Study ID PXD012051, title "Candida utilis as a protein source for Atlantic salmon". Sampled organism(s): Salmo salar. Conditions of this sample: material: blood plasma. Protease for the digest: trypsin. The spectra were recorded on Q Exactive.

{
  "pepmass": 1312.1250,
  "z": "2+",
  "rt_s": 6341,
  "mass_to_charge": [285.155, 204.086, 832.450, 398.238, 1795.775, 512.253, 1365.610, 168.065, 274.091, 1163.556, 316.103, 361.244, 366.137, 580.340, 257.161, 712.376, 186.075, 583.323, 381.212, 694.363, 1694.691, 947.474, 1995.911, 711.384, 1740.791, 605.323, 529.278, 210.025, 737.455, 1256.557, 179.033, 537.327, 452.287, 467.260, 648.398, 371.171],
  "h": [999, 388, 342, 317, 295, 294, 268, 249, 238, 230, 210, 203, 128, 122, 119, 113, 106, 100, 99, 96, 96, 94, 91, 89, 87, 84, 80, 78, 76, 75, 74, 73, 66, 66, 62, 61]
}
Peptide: NGLLMVTVTDDVSDSEDGGSNGVTLK - strong, 90%
Elemental formula: C107H179N29O45S
Mass error: +0.9 ppm
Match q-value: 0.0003
Neutral mass: 2622.235 Da
Interpreted peaks:
- y3, 361.24
- y9, 832.45
- y10, 947.47
- y12, 1163.56
- y14, 1365.61
- y18, 1795.78
- b3, 285.16
- b4, 398.24
- b5, 529.28
- b4-NH3, 381.21
- b5-NH3, 512.25
- b7-H2O, 711.38
- a3, 257.16